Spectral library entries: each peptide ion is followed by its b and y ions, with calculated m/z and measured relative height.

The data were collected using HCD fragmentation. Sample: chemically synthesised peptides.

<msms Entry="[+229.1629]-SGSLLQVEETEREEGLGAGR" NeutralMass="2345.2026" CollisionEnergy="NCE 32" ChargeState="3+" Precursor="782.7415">
<masses>175.119 232.140 303.178 317.202 360.199 374.224 461.256 472.749 530.305 537.270 574.340 587.794 652.315 659.347 687.424 779.917 788.390 815.482 830.400 844.439 886.942 908.960 914.551 937.471 943.484 944.491 994.013 1015.511 1022.523 1043.593 1058.042 1086.553 1172.636 1402.726</masses>
<heights>57 11 11 21 23 9 23 81 66 11 77 60 100 45 79 30 34 81 28 40 21 81 30 34 11 21 38 53 34 47 36 72 32 19</heights>
<annotation>"y1" "y2" "y3" "b1" "y4" "b2" "b3" "y9(2+)" "y6" "y10(2+)" "b4" "y11(2+)" "y12(2+)" "y7" "b5" "b12(2+)" "y8" "b6" "y15(2+)" "b13(2+)" "y16(2+)" "b14(2+)" "b7" "b15(2+)" "y17(2+)" "y9" "b16(2+)" "y19(2+)" "b17(2+)" "b8" "b18(2+)" "b19(2+)" "b9" "b11"</annotation>
</msms>

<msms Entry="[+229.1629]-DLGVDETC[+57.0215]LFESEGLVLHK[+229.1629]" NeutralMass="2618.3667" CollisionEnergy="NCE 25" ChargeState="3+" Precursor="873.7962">
<masses>257.171 313.713 345.197 363.247 376.276 419.789 448.300 458.281 512.821 513.335 556.337 614.371 620.859 626.419 725.487 729.398 830.950 858.441 895.593 945.995 959.488 1024.635 1111.667 1119.519 1122.556 1138.096 1232.603 1387.778 1508.714</masses>
<heights>19 15 9 24 65 9 31 6 10 100 22 18 8 83 51 16 7 25 36 11 20 12 21 27 25 10 69 9 17</heights>
<annotation>"y2(2+)" "y3(2+)" "b1" "y4(2+)" "y1" "y5(2+)" "y6(2+)" "b2" "y7(2+)" "y2" "y8(2+)" "b4" "y9(2+)" "y3" "y4" "b5" "y12(2+)" "b6" "y6" "y14(2+)" "b7" "y7" "y8" "b8" "b18(2+)" "y18(2+)" "b9" "y10" "b11"</annotation>
</msms>

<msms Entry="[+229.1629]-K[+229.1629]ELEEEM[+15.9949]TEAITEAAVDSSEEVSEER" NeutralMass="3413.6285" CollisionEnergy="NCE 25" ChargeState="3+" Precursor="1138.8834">
<masses>520.236 797.408 832.926 889.468 939.992 964.422 1004.513 1040.032 1051.454 1075.551 1125.085 1166.481 1182.598 1226.114 1265.549 1336.586 1407.623 1448.207 1637.714</masses>
<heights>25 25 50 100 38 12 50 88 25 88 50 75 25 12 38 38 25 12 25</heights>
<annotation>"y4" "b9(2+)" "b10(2+)" "b11(2+)" "b12(2+)" "y8" "b13(2+)" "b14(2+)" "y9" "b15(2+)" "b16(2+)" "y10" "b17(2+)" "b18(2+)" "y11" "y12" "y13" "b22(2+)" "y15"</annotation>
</msms>

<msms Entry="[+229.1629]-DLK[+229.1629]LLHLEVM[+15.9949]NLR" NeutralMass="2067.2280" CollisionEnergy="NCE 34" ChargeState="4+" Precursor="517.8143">
<masses>175.119 288.203 324.679 345.197 393.594 402.246 408.273 431.288 445.742 464.815 474.302 514.271 521.357 549.281 556.337 589.887 594.351 646.429 648.350 710.950 777.392 890.476</masses>
<heights>4 1 2 4 35 4 9 10 3 29 33 3 100 6 2 43 2 2 9 2 9 3</heights>
<annotation>"y1" "y2" "y5(2+)" "b1" "b6(3+)" "y3" "b3(2+)" "b7(3+)" "y7(2+)" "b4(2+)" "b8(3+)" "y8(2+)" "b5(2+)" "y4" "b10(3+)" "b6(2+)" "b11(3+)" "b7(2+)" "y5" "b8(2+)" "y6" "y7"</annotation>
</msms>

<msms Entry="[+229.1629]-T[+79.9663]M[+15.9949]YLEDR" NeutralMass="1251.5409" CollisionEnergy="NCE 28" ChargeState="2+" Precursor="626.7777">
<masses>175.119 290.146 411.184 419.188 532.273 558.220 695.336 721.283 834.367 842.371 963.410 1078.437</masses>
<heights>88 100 47 13 21 6 15 9 11 29 27 27</heights>
<annotation>"y1" "y2" "b1" "y3" "y4" "b2" "y5" "b3" "b4" "y6" "b5" "b6"</annotation>
</msms>

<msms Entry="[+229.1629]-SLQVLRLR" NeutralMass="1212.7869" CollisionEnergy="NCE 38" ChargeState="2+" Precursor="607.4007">
<masses>175.119 288.203 317.202 430.286 444.304 449.303 463.803 520.345 557.388 558.345 656.457 657.413 770.497 784.515 897.599 926.598</masses>
<heights>100 27 56 33 5 7 53 17 10 57 9 56 26 9 10 13</heights>
<annotation>"y1" "y2" "b1" "b2" "y3" "y7(2+)" "b6(2+)" "b7(2+)" "y4" "b3" "y5" "b4" "b5" "y6" "y7" "b6"</annotation>
</msms>

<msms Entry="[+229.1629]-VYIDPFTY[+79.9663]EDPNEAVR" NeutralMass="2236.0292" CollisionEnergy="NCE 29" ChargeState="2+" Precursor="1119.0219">
<masses>175.119 274.187 329.239 345.224 492.302 605.386 685.363 720.413 759.319 800.390 964.534 1065.582 1437.654 1517.631 1552.681</masses>
<heights>7 1 16 5 11 15 89 100 1 4 2 1 1 14 10</heights>
<annotation>"y1" "y2" "b1" "y3" "b2" "b3" "y6" "b4" "y12(2+)" "y7" "b6" "b7" "b9" "y12" "b10"</annotation>
</msms>

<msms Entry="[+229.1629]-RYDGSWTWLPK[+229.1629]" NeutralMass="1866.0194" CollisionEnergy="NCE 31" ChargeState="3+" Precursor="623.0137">
<masses>237.168 293.710 332.684 376.276 404.711 473.328 497.751 548.275 586.413 641.314 664.362 697.856 772.492 808.415 873.540 994.494 1095.542 1203.672 1281.621 1394.705</masses>
<heights>17 2 10 9 2 100 5 19 13 39 2 35 7 1 2 3 8 2 6 3</heights>
<annotation>"y2(2+)" "y3(2+)" "b3(2+)" "y1" "b5(2+)" "y2" "b6(2+)" "b7(2+)" "y3" "b8(2+)" "b3" "b9(2+)" "y4" "b5" "y5" "b6" "b7" "y8" "b8" "b9"</annotation>
</msms>

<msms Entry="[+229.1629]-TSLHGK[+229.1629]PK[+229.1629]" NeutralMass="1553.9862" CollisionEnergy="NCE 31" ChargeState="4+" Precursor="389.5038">
<masses>237.168 334.700 342.227 361.562 363.211 376.276 415.797 418.250 444.308 473.328 512.837 531.334 541.840 569.379</masses>
<heights>4 6 20 8 9 12 9 16 100 33 17 9 4 2</heights>
<annotation>"y2(2+)" "b4(2+)" "y5(3+)" "b6(3+)" "b5(2+)" "y1" "y3(2+)" "b2" "y4(2+)" "y2" "y5(2+)" "b3" "b6(2+)" "y6(2+)"</annotation>
</msms>